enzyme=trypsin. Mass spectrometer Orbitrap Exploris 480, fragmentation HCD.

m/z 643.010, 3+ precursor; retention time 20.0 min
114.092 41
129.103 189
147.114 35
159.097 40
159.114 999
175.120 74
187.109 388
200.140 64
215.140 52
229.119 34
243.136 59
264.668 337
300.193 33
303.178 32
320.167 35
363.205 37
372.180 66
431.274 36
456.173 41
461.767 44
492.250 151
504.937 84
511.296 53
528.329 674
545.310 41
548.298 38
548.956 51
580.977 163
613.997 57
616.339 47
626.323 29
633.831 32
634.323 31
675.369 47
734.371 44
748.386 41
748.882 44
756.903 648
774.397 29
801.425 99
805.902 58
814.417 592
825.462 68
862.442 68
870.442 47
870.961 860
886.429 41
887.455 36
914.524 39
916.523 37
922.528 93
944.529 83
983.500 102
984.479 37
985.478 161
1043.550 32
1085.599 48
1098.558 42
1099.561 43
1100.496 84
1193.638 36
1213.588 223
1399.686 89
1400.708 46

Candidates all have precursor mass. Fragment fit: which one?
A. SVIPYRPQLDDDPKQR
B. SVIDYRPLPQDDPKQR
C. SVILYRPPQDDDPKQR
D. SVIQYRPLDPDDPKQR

B. Count of matched b and y ions: 11 for A, 18 for B, 11 for C and 11 for D.

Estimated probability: 99%
Assigned peaks:
- y1, 175.120
- y2, 303.178
- y3, 431.274
- y4, 528.329
- y4²⁺, 264.668
- y7, 886.429
- y8, 983.500
- y8²⁺, 492.250
- y10, 1193.638
- y11²⁺, 675.369
- y12²⁺, 756.903
- y13²⁺, 814.417
- y14²⁺, 870.961
- y14³⁺, 580.977
- y15³⁺, 613.997
- b2, 187.109
- b3, 300.193
- b8, 944.529
- b12, 1399.686
- b13²⁺, 748.882
- y4-NH3, 511.296
- y5-NH3, 626.323
- y12-NH3²⁺, 748.386
- y13-NH3²⁺, 805.902
- y14-NH3²⁺, 862.442
- b11-H2O²⁺, 633.831
- b11-NH3²⁺, 634.323
- a2, 159.114
- a8, 916.523
- ID internal, 229.119
- PQDD internal, 456.173
Further peaks fit a co-eluting peptide: LEEINAAGGINGK, charge 2, m/z 643.35; its peaks: y1 147.114, b2 243.136, b3 372.180, y6 545.310, y9 801.425, y11 1043.550